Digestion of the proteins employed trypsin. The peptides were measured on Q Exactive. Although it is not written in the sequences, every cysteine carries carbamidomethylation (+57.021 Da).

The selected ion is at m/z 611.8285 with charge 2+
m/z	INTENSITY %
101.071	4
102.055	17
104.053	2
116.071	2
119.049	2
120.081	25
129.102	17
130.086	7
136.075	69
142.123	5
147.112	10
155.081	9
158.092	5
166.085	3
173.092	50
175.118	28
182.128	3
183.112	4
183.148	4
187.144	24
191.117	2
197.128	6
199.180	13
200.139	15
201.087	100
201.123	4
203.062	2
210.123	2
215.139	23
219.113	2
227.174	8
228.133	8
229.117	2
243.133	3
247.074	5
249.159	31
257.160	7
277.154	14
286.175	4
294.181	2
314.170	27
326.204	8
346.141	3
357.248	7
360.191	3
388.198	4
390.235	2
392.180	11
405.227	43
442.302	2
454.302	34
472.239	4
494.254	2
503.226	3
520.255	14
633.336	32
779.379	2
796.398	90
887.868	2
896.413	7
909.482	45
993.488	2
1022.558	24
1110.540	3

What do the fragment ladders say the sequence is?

A precursor at m/z 611.8285 with charge 2+ means a neutral mass of 1221.642 Da.

The y ions, taken from the C-terminus, build up from water plus a proton (19.018):
y1 175.118: +156.100 = R
y3 405.227: +230.109 = a gap (could be E + T, or M + V, in either order)
y4 520.255: +115.028 = D
y5 633.336: +113.081 = L/I
y6 796.398: +163.062 = Y
y7 909.482: +113.084 = L/I
y8 1022.558: +113.076 = L/I
From the last y ion to the intact peptide (MH+): 200.09 = a gap (could be A + E, in either order)

b series, read from the N-terminus, beginning at a proton (1.007):
b2 201.087: +200.080 = a gap (could be A + E, in either order)
b3 314.170: +113.083 = L/I

Putting the steps together: {200.080}LLYLD{230.109}R. This is not a full sequence. L stands for leucine or isoleucine, which have the same mass.

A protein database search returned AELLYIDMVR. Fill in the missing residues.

- AE: calculated 200.080, observed 200.080
- MV: calculated 230.109, observed 230.109
The whole peptide comes to 1221.643 Da, against 1221.642 measured.

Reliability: almost certain
Labelled peaks: 102.055 [immonium E], 104.053 [immonium M], 136.075 [immonium Y], 158.092 [y1-NH3], 173.092 [a2], 175.118 [y1], 199.180 [internal LL-CO], 201.087 [b2], 201.123 [internal ID-CO], 215.139 [internal EL-CO], 227.174 [internal LL], 229.117 [internal ID], 243.133 [internal EL], 247.074 [internal DM], 249.159 [internal LY-CO], 257.160 [y2-NH3], 277.154 [internal LY], 286.175 [a3], 314.170 [b3], 346.141 [internal DMV], 388.198 [y3-NH3], 390.235 [internal LLY], 392.180 [internal YID], 405.227 [y3], 503.226 [y4-NH3], 520.255 [y4], 633.336 [y5], 779.379 [y6-NH3], 796.398 [y6], 909.482 [y7], 1022.558 [y8]